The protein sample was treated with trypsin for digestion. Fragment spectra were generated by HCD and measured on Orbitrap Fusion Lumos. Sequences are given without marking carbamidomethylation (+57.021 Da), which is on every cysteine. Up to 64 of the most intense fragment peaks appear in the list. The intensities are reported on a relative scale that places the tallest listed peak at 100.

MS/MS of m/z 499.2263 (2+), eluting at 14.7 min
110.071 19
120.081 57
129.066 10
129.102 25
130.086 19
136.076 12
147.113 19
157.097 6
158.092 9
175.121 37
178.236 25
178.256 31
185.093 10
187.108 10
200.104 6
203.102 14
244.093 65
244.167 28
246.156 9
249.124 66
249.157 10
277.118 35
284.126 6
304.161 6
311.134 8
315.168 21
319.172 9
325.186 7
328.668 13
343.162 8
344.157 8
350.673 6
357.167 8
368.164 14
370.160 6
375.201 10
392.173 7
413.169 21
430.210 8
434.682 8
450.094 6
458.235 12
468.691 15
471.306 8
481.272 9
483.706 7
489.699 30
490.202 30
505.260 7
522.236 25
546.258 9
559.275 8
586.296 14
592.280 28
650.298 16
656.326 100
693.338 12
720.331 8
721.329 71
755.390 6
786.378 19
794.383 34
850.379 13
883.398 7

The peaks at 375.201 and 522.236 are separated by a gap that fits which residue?
A gap of 147.035 fits methionine (M) with oxidation, residue mass 147.035.

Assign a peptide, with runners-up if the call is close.
1) FEAQM(ox)AER, very high, 99%

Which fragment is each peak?
721.329 [y6], 249.124 [a2], 120.081 [imm F], 175.121 [y1], 277.118 [b2], 522.236 [y4], 786.378 [y7-CH4SO], 650.298 [y5], 586.296 [y5-CH4SO], 850.379 [y7], 458.235 [y4-CH4SO], 375.201 [y3], 158.092 [y1-NH3], 304.161 [y2]
Apparently also in the isolation window: AGDVPADEPK (2+), giving 129.066 [b2], 147.113 [y1], 244.093 [b3], 244.167 [y2], 343.162 [b4], 559.275 [y5], 656.326 [y6]